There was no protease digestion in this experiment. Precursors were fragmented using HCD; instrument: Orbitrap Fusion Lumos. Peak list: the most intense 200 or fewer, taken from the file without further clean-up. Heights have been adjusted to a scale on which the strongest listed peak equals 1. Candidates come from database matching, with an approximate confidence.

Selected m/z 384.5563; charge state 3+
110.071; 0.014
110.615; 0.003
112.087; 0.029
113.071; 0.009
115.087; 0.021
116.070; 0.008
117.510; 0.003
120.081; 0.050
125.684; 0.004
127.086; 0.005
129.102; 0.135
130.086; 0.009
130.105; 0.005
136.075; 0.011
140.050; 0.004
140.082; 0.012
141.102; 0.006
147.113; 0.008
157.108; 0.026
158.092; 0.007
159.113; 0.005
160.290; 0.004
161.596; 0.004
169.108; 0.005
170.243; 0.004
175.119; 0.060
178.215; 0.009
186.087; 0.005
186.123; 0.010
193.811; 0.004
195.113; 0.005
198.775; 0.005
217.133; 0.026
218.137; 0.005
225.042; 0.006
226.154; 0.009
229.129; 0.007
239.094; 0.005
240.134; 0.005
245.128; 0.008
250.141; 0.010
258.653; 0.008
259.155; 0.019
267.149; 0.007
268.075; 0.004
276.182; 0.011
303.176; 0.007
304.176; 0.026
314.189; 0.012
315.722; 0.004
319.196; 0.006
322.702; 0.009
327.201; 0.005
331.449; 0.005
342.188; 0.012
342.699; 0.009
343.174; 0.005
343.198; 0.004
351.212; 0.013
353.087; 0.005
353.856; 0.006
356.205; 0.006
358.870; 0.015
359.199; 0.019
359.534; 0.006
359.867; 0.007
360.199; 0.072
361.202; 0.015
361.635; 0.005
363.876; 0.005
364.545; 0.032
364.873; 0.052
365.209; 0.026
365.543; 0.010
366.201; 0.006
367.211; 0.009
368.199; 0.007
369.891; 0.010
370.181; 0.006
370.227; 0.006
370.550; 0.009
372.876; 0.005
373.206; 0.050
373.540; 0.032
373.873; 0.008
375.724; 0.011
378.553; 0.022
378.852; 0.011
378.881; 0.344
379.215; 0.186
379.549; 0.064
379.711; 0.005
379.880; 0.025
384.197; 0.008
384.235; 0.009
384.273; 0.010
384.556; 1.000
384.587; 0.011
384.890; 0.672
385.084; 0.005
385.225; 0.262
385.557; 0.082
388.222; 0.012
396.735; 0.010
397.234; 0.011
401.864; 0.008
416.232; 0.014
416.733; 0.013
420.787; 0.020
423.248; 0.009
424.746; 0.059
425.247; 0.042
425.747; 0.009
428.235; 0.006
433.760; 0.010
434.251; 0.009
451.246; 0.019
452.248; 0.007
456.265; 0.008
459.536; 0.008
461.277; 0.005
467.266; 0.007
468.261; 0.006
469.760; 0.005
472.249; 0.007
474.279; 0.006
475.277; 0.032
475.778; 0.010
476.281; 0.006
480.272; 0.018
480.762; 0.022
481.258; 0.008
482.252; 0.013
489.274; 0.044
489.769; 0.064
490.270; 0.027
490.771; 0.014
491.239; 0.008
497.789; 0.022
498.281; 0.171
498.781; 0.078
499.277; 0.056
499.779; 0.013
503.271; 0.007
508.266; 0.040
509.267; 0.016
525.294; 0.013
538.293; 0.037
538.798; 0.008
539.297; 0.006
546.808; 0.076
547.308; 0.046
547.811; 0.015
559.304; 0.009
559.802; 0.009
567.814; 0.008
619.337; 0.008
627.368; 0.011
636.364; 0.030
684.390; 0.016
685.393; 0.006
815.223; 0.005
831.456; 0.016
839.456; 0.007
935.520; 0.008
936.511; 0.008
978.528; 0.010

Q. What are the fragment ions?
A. 175.119 y1 | 303.176 y2 | 360.199 y3 | 258.653 y4++ | 322.702 y5++ | 351.212 y6++ | 424.746 y7++ | 498.281 y8++ | 304.176 b2 | 451.246 b3 | 508.266 b4 | 636.364 b5 | 396.735 b6++ | 489.274 b8++ | 157.108 y1-H2O | 158.092 y1-NH3 | 342.188 y3-H2O | 343.174 y3-NH3 | 250.141 y4-NH3++ | 627.368 y5-NH3 | 314.189 y5-NH3++ | 684.390 y6-NH3 | 342.699 y6-NH3++ | 831.456 y7-NH3 | 978.528 y8-NH3 | 489.769 y8-NH3++ | 491.239 b4-NH3 | 619.337 b5-NH3 | 388.222 b6-NH3++ | 480.272 b8-H2O++ | 480.762 b8-NH3++ | 276.182 a2 | 423.248 a3 | 378.553 parent-H2O+++ | 378.881 parent-NH3+++ | 384.556 parent+++ | 186.087 int GQ | 186.123 int GK | 112.087 immonium R-NH3 | 120.081 immonium F | 343.198 y6-NH3++ iso1 | 361.202 y3 iso1 | 379.215 parent-NH3+++ iso1 | 379.549 parent-NH3+++ iso2 | 384.890 parent+++ iso1 | 385.225 parent+++ iso2 | 385.557 parent+++ iso3 | 397.234 b6++ iso1 | 425.247 y7++ iso1 | 425.747 y7++ iso2 | 452.248 b3 iso1 | 490.270 y8-NH3++ iso1 | 490.771 y8-NH3++ iso2 | 498.781 y8++ iso1 | 509.267 b4 iso1 | 685.393 y6-NH3 iso1

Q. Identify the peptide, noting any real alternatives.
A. RFFGKRGQR
Assignment confidence: 0.99
Not ruled out: none

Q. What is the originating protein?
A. Calcium uptake protein 2, mitochondrial (MICU2, Q8IYU8), residues 237 to 245.

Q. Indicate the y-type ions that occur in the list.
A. y1, y2, y3, y4, y5, y6, y7 and y8.